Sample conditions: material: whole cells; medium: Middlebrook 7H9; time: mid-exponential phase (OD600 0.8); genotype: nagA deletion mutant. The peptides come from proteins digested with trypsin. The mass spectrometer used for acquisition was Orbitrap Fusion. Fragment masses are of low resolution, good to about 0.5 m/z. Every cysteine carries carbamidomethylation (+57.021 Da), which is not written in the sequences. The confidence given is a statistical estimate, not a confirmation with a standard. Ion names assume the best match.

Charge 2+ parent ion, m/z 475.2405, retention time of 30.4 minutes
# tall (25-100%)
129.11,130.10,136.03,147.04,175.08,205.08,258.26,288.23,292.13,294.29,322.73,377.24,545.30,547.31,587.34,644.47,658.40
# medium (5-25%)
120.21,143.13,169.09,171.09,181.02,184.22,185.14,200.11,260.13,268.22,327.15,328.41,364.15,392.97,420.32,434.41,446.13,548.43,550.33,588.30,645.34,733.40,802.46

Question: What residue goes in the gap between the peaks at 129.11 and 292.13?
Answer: Delta = 163.02; match: tyrosine (Y) (residue mass 163.06).

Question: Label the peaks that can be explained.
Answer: y1 175.08, y2 288.23, y5 587.34, y5++ 294.29, y6 658.40, b2 129.11, b3 292.13, b6 547.31, imm(Y) 136.03, b6 isotope 548.43, y5 isotope 588.30

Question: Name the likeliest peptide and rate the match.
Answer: AGYAPSDLR
Assignment confidence: confident

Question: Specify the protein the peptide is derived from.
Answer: Polyketide synthase (pks, Q3L885), residues 1662 to 1670.

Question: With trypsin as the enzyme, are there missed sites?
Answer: None were missed.